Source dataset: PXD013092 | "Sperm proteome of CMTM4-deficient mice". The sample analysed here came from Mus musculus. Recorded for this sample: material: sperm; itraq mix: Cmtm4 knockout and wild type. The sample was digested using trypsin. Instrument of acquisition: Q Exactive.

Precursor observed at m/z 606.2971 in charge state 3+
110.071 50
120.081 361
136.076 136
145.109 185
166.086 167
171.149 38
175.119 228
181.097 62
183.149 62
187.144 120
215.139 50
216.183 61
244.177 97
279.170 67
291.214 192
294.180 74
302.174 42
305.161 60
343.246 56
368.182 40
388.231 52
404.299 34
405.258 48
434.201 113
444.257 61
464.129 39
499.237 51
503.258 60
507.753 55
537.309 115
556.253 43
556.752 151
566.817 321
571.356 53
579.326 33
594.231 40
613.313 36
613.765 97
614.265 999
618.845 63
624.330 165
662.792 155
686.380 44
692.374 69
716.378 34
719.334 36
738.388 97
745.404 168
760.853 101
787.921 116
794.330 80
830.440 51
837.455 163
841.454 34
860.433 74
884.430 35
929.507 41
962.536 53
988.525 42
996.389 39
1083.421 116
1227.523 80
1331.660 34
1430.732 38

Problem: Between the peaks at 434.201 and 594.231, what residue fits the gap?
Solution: Difference 160.030, in line with cysteine (C) with carbamidomethylation (residue mass 160.031).

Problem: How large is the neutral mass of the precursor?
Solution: Applying (m/z − 1.00728) × 3 yields 1815.869 Da.

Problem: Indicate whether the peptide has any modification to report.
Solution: Yes. Reportable: an iTRAQ 4-plex tag on the N-terminus, carbamidomethylation on C4 and an iTRAQ 4-plex tag on K6.

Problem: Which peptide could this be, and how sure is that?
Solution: [iTRAQ4plex]-SSDC[Carbamidomethyl]MK[iTRAQ4plex]DDPITLF (confidence 99%)

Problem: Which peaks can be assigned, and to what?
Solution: immonium F 120.081; tag ion 145.109; y1 166.086; y2 279.170; b3 434.201; b6(2+) 499.237; internal-K[iTRAQ4plex]DD 503.258; b7(2+) 556.752; b4 594.231; b8(2+) 614.265; b9(2+) 662.792; b10(2+) 719.334; b11-H2O(2+) 760.853; b8 1227.523

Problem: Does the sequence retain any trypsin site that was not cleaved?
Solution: Missed cleavage count: 1; located after K6.

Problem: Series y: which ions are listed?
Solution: y1 and y2.

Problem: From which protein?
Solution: Neutral alpha-glucosidase AB (Ganab, Q8BHN3), residues 819 to 831.